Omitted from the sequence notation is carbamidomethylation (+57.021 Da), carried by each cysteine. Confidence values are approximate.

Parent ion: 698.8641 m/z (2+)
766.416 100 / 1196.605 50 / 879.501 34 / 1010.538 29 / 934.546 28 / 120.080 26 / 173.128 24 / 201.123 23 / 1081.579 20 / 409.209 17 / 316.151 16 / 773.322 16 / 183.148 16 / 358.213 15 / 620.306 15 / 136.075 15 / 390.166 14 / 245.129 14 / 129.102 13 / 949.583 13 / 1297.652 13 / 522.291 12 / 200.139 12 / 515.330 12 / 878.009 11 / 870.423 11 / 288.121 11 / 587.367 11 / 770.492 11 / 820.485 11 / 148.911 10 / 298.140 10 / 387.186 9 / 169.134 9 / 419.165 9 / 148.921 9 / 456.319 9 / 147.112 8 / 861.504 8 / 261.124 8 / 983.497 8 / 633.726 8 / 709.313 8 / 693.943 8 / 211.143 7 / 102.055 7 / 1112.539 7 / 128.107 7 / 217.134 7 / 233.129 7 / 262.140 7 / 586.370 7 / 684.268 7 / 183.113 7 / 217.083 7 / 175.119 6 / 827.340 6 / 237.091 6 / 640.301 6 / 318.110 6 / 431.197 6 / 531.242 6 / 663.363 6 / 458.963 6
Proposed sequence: VTDAMLPFLFDK
Certainty: 99%
Other possibilities: none
Modified residues: none | Error: +2.0 ppm | Bond coverage: 10 of 11 | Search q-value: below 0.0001 | Organism: Toxoplasma gondii | Neutral mass: 1395.714 Da
Identified fragments:
766.416 → y6+
1196.605 → y10+
879.501 → y7+
1010.538 → y8+
120.080 → imm. F
173.128 → a2+
201.123 → b2+
1081.579 → y9+
409.209 → y3+
316.151 → b3+
183.148 → internal-LP-CO
358.213 → internal-LPF
620.306 → internal-PFLFD
245.129 → internal-PF
129.102 → y1-H2O+
1297.652 → y11+
522.291 → y4+
288.121 → internal-TDA
298.140 → b3-H2O+
387.186 → b4+
147.112 → y1+
211.143 → internal-LP
217.134 → internal-PF-CO
262.140 → y2+
183.113 → b2-H2O+
217.083 → internal-TD
318.110 → internal-DAM
431.197 → internal-DAML

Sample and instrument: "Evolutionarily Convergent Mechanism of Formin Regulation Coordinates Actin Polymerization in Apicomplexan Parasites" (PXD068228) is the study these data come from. The sample under study is from Toxoplasma gondii ME49. Recorded for this sample: strain: ME49; extract: in-gel tryptic digest. Peptides were produced with trypsin as the protease. The mass spectrometer used for acquisition was Orbitrap Eclipse.